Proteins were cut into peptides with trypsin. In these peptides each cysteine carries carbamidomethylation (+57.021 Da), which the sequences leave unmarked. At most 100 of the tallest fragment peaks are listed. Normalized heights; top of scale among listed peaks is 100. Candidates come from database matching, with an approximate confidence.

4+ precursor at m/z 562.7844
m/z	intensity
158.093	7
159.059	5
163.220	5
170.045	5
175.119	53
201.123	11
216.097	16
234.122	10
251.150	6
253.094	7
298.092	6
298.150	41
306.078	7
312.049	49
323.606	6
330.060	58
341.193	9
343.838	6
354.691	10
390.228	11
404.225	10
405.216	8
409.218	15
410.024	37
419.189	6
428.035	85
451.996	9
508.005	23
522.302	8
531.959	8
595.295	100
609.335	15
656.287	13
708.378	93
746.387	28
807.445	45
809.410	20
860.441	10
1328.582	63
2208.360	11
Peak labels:
175.119: y1
409.218: y3
522.302: y4
609.335: y5
746.387: y6
860.441: y7
1328.582: y11
595.295: b5
298.150: b5++
708.378: b6
354.691: b6++
807.445: b7
404.225: b7++
158.093: y1-NH3
656.287: y11-NH3++
201.123: internal SL
Peptide: SHRVDLVICGNHNHSLFSR, almost certain, 99%
Modifications: only the fixed ones | Theoretical neutral mass: 2247.1080 Da | Error: +0.2 ppm